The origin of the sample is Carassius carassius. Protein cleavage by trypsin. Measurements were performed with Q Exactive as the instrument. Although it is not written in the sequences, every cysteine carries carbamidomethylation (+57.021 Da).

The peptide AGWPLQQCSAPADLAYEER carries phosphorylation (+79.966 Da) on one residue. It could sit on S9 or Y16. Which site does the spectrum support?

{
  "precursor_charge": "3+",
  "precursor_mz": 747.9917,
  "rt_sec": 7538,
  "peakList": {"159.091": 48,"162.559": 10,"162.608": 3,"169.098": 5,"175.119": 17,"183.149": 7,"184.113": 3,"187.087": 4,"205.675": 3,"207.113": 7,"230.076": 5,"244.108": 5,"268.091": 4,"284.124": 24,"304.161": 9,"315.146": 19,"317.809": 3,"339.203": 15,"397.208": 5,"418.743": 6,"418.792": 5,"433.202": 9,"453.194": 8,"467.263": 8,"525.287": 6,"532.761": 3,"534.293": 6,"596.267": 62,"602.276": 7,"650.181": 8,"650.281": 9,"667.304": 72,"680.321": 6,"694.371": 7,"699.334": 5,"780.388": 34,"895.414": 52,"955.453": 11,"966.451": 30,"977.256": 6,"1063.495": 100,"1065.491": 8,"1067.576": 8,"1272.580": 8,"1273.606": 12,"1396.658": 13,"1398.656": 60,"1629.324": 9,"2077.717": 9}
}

The modification is assigned to S9: AGWPLQQCS(+79.97)APADLAYEER. Putting the modification on S9 matches y4 at 596.267, y5 at 667.304 and y9 at 1063.495; putting it on Y16 does not.

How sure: almost certain
Matched peaks: 159.091 (W immonium); 169.098 (int AP); 175.119 (y1); 244.108 (int GW); 284.124 (int PAD); 304.161 (y2); 315.146 (b3); 339.203 (int PLQ); 397.208 (int PADL); 433.202 (y3); 467.263 (int PLQQ); 525.287 (b5); 596.267 (y4); 650.281 (y5-NH3); 667.304 (y5); 780.388 (y6); 895.414 (y7); 966.451 (y8); 1063.495 (y9)